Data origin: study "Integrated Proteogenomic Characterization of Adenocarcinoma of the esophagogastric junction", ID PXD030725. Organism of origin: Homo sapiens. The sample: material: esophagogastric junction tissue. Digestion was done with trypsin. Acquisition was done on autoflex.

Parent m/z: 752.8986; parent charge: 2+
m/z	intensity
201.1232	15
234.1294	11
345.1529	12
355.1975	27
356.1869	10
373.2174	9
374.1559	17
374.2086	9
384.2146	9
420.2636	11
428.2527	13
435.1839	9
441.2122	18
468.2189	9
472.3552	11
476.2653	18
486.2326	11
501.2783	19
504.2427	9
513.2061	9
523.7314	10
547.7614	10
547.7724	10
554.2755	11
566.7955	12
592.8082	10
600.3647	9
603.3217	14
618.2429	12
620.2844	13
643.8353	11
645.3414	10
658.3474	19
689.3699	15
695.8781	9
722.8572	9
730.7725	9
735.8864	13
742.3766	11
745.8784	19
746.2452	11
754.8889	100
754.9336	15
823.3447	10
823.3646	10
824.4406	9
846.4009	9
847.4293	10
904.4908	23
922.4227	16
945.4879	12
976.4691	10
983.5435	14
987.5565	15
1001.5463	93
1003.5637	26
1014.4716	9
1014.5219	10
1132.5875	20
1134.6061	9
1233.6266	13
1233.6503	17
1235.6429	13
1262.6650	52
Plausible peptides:
#1 LSATMPTDVLEVTK (confidence 0.90)
Modifications: none
Chemical formula: C65H113N15O23S
Theoretical neutral mass: 1503.7854 Da
Mass error: -1.9 ppm
Intensity explained: 28%
Backbone bonds with an ion: 6 of 13
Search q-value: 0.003
Source protein: Eukaryotic initiation factor 4A-II (EIF4A2, Q14240)
Protein positions: 213-226
Neutral mass: 1503.783 Da
Order taken from the database: L1-S2, T7-L10, E11-K14
Interpreted peaks: 201.12 (b2), 355.20 (b4-H2O), 476.27 (y4), 486.23 (b5-H2O), 501.28 (y9(2+)), 504.24 (b5), 566.80 (y10(2+)), 643.84 (y12-H2O(2+)), 904.49 (y8), 983.54 (y9-H2O), 1001.55 (y9), 1132.59 (y10), 1233.65 (y11)